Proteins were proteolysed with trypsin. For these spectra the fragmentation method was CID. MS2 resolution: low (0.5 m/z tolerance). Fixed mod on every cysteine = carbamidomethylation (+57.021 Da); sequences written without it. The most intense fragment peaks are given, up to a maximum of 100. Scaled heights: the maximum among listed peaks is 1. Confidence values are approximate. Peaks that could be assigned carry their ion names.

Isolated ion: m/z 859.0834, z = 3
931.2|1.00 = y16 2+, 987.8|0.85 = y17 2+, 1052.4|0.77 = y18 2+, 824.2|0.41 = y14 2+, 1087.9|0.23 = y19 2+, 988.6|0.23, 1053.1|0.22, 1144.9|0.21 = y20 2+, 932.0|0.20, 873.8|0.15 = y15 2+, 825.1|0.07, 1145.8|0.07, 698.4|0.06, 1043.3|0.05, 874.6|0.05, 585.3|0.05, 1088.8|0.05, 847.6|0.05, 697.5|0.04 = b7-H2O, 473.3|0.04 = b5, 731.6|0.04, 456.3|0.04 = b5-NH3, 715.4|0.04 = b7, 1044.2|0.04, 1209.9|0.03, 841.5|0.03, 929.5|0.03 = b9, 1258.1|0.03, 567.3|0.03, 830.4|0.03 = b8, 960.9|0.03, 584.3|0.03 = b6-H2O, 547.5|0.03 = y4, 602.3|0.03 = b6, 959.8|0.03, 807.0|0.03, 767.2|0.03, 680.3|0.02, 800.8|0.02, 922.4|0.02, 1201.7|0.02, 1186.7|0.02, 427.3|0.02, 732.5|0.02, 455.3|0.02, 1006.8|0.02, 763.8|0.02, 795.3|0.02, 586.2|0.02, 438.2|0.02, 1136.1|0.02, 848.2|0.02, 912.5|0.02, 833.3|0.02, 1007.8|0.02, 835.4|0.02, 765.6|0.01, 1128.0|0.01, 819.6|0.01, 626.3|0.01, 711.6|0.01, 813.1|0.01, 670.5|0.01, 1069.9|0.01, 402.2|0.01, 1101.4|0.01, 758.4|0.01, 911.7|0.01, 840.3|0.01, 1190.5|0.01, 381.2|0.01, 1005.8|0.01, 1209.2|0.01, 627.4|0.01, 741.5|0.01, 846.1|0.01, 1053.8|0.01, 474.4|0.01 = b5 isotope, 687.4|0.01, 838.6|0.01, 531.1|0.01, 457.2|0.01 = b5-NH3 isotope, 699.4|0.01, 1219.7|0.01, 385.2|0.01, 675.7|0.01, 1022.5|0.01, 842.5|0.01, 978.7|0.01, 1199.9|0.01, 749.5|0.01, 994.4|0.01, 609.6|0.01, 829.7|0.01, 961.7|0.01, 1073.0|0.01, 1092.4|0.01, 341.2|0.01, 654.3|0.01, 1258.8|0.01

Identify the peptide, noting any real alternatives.
ASENAEIDVPQAMVDTELDRMLK - very strong